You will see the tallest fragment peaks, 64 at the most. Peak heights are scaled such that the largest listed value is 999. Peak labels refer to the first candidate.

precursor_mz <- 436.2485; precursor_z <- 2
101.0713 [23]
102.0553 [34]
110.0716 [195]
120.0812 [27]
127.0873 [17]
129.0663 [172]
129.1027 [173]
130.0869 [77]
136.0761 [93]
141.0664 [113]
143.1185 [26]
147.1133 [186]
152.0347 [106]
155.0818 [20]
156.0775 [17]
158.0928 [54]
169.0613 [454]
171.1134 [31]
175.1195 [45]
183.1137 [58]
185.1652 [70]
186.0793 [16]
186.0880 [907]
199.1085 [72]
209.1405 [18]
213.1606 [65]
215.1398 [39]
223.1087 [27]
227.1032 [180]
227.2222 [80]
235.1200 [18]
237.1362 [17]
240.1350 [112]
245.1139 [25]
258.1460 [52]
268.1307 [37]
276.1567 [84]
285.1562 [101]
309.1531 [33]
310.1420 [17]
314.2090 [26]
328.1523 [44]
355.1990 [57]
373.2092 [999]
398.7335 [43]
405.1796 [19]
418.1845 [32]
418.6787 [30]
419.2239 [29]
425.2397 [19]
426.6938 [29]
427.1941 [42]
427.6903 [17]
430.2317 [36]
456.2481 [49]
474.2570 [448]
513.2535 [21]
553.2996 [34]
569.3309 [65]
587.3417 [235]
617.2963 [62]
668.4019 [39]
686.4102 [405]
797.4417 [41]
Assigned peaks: y1 +K (147.1133) | y2 +E (276.1567) | y3 +P (373.2092) | y4 +T (474.2570) | y5 +I (587.3417) | y6 +V (686.4102) | b2 +GQ (186.0880) | b3 +V (285.1562) | y1-H2O (129.1027) | y1-NH3 (130.0869) | y2-H2O (258.1460) | y3-H2O (355.1990) | y4-H2O (456.2481) | y5-H2O (569.3309) | y6-H2O (668.4019) | y7-NH3 (797.4417) | y7-H2O²⁺ (398.7335) | b2-NH3 (169.0613) | b3-NH3 (268.1307) | a2 (158.0928) | internal TP-CO (171.1134) | internal VI-CO (185.1652) | internal TP (199.1085) | internal VI (213.1606) | internal IT (215.1398) | internal PE (227.1032) | internal TPE-H2O (310.1420) | internal VIT (314.2090) | internal TPE (328.1523) | imm. Q (101.0713) | imm. E (102.0553)
Best match: GQVITPEK [0.99]
Elemental formula: C38H66N10O13 | Theoretical neutral mass: 870.4811 Da | Backbone bonds with an ion: 6 of 7 | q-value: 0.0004 | Source protein: Nicotinamide phosphoribosyltransferase (nampt1, E7F8T6) | Protein positions: 73-80 | Species: Danio rerio | Residues whose order the peaks leave open: G1-Q2

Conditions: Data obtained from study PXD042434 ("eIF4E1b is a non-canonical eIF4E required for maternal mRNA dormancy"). The sample derives from Danio rerio. The protease used was trypsin. Fragmentation: HCD.